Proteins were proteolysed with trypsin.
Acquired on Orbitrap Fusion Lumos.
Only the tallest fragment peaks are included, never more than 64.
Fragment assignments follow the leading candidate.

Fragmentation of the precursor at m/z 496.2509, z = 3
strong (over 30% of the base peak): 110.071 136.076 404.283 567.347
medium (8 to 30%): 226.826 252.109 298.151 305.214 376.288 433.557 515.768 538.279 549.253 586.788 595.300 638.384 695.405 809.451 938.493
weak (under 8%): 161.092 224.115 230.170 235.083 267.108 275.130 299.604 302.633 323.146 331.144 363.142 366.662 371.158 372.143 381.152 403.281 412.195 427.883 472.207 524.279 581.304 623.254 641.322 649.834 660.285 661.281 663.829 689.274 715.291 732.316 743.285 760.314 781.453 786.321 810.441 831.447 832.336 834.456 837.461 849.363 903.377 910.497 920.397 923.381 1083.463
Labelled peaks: 161.092 [y2], 298.151 [y3], 412.195 [y4], 549.253 [y5], 275.130 [y5(2+)], 849.363 [y8], 920.397 [y9], 1083.463 [y10], 404.283 [b1], 567.347 [b2], 638.384 [b3], 695.405 [b4], 809.451 [b5], 938.493 [b6], 538.279 [b7(2+)], 595.300 [b8(2+)], 663.829 [b9(2+)], 660.285 [y6-H2O], 832.336 [y8-NH3], 903.377 [y9-NH3], 586.788 [b8-NH3(2+)], 376.288 [a1], 781.453 [a5], 910.497 [a6], 224.115 [internal-HN-CO], 252.109 [internal-HN], 267.108 [internal-EH], 323.146 [internal-NHA], 363.142 [internal-NEH-H2O], 381.152 [internal-NEH], 110.071 [Imm-H], 136.076 [Imm-Y], 305.214 [tag ion]
Ranking:
- (+304.21)-VYAGNEHNHAA | 99%
PTMs: a TMTpro tag on the N-terminus | Chemical formula: C58[13C]7H96N18[15N]2O20 | Monoisotopic mass: 1485.7285 Da | Error: +1.6 ppm | Matched intensity: 76% | Bonds covered: 9 of 10 | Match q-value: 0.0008 | Order taken from the database: none